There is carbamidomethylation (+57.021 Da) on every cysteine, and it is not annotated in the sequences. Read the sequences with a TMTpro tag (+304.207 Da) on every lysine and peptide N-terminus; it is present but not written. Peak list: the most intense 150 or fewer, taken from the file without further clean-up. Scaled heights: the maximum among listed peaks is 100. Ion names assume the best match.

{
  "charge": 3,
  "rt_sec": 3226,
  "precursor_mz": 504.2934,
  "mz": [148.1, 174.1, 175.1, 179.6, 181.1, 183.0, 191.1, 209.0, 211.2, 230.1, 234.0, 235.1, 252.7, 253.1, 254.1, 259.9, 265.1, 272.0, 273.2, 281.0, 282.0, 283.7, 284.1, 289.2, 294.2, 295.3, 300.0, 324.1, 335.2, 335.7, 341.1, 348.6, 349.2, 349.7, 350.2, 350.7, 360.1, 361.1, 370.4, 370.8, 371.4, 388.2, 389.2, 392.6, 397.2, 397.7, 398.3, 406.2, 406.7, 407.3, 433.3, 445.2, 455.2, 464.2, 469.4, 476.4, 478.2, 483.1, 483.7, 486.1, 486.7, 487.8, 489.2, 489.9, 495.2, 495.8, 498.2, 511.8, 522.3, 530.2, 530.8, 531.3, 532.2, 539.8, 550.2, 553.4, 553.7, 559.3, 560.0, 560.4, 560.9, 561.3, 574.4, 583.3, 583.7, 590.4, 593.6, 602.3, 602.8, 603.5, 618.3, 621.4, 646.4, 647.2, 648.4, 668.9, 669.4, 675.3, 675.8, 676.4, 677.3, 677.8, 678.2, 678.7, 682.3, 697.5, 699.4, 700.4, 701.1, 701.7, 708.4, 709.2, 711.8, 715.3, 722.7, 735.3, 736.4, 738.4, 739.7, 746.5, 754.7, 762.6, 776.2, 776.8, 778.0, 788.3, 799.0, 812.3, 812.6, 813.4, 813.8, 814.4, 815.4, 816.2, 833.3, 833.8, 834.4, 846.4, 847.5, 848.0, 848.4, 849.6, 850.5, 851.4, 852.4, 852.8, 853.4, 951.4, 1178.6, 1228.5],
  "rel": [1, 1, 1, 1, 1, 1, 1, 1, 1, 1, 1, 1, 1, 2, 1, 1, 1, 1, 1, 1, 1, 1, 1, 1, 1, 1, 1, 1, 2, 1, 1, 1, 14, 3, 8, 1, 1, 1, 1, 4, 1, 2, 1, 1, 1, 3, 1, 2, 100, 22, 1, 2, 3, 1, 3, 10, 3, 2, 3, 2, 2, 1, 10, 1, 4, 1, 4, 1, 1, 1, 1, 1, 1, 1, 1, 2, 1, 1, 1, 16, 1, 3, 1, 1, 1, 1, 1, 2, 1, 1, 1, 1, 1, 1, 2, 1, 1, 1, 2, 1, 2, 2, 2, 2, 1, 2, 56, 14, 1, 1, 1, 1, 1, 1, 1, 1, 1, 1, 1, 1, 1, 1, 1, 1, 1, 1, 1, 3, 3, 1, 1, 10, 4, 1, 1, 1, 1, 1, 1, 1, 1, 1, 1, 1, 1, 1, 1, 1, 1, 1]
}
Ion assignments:
699.4 y6
814.4 y7
476.4 y8^2
560.4 b3
697.5 b4
349.2 b4^2
812.3 b5
406.7 b5^2
455.2 b6^2
397.7 b5-18^2
489.2 y4 or b2
498.2 p-18^3
700.4 y6 iso1
815.4 y7 iso1
Candidate peptides:
1. ALAHDPITVNR | 0.99
Mods: only the fixed ones; Chemical formula: C60[13C]7H112N18[15N]2O19; Calculated monoisotopic mass: 1509.8588 Da; Bond coverage: 4 of 10; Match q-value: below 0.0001; Protein match: DUF3263 domain-containing protein (KY5_3678c, A0A291QB14); Residues: 66-76; Measured neutral mass: 1509.858 Da

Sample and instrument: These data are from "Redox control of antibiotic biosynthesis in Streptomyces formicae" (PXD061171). The sample was sourced from Streptomyces formicae. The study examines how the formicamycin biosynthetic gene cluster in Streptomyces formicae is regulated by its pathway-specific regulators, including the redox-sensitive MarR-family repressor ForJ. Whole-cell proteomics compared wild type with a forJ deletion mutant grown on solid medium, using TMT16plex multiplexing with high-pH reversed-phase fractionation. Conditions of this sample: material: whole-cell biomass; medium: SFM agar; time: 5 days growth. The protease used was trypsin. The instrument was Orbitrap Eclipse, and the fragmentation method was CID. Fragment m/z values are accurate only to about 0.5.